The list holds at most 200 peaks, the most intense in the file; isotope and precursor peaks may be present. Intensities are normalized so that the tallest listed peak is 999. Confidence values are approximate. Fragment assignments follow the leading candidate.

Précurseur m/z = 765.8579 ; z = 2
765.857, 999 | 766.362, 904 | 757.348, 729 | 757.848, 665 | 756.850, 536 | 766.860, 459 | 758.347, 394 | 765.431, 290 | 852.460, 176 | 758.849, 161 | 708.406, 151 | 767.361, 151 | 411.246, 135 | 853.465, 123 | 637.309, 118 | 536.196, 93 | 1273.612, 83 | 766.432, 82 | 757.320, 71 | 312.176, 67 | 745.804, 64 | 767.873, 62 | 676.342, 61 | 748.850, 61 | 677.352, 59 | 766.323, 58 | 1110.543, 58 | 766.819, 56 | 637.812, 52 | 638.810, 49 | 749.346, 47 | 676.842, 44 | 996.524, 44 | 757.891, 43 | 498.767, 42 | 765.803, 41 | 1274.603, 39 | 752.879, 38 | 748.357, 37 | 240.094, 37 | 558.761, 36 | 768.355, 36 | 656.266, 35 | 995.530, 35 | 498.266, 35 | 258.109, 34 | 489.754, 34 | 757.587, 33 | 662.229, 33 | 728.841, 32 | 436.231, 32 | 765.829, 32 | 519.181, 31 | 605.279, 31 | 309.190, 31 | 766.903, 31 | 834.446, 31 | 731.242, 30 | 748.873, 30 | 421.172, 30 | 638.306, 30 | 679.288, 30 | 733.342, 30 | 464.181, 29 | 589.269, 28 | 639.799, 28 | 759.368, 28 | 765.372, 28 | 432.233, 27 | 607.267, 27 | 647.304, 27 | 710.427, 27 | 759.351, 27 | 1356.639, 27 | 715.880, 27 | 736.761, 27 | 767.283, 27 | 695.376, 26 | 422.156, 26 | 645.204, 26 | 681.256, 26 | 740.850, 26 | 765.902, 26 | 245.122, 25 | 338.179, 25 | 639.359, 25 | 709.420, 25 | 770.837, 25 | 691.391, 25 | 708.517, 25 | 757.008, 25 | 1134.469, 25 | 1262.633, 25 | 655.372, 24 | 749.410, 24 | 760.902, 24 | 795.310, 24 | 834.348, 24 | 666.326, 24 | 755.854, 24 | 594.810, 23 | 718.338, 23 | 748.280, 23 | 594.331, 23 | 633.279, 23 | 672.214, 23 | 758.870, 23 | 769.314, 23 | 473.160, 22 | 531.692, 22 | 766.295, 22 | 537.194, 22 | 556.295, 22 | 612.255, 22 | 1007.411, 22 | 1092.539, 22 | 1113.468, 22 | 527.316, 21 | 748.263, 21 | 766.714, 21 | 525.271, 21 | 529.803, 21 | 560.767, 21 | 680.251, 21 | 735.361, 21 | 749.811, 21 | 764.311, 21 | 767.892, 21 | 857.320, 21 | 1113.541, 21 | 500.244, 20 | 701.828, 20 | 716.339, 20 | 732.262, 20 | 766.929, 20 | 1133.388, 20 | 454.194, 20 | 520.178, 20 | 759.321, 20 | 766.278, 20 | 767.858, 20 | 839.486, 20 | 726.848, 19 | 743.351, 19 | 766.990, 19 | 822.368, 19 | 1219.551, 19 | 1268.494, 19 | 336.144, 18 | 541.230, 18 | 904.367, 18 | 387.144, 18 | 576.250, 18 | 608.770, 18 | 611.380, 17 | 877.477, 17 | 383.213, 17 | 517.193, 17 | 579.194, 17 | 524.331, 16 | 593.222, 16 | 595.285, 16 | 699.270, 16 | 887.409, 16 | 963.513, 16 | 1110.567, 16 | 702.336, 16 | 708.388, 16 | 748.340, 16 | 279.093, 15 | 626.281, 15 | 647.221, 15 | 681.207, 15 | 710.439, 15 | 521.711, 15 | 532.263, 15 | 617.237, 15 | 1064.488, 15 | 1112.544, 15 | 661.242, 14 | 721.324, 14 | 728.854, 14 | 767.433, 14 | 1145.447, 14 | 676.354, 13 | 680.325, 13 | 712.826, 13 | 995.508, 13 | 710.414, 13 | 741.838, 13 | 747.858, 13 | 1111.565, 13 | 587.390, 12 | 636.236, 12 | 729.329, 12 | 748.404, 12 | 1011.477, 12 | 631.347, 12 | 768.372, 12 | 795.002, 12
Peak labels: y2 = 312.176, y3 = 411.246, y4 = 524.331, y6 = 708.406, y7^2 = 383.213, y8 = 852.460, y9 = 995.530, y9^2 = 498.266, y10 = 1110.543, y11 = 1273.612, y11^2 = 637.309, y12^2 = 701.828, b2 = 258.109, b3 = 421.172, b4 = 536.196, b9 = 1007.411, b11 = 1219.551, y5-NH3 = 594.331, y6-NH3 = 691.391, y7-NH3 = 748.404, y8-H2O = 834.446, y9-NH3^2 = 489.754, y10-H2O = 1092.539, b2-H2O = 240.094, b4-NH3 = 519.181, b5-H2O = 661.242, b5-NH3 = 662.229, b6-H2O = 748.280, parent-H2O^2 = 756.850, parent-NH3^2 = 757.348, parent^2 = 765.857, int. YDE[Methyl] = 422.156, y9^2 13C = 498.767, y11^2 13C = 637.812, y12^2 13C = 702.336, parent-NH3^2 13C = 757.848, parent-NH3^2 13C2 = 758.347, parent-NH3^2 13C3 = 758.849, y8 13C = 853.465
Best hit: QEYDE[Methyl]SGPSIVHR
Certainty: 90%
Not ruled out: none
PTMs: methylation on E5
Molecular formula: C65H99N19O24
Theoretical neutral mass: 1529.7110 Da
Matched intensity: 47%
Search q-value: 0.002
Measured neutral mass: 1529.701 Da

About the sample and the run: The specimen is from Homo sapiens. The sample was digested using trypsin. Data acquired on Bruker Daltonics timsTOF series.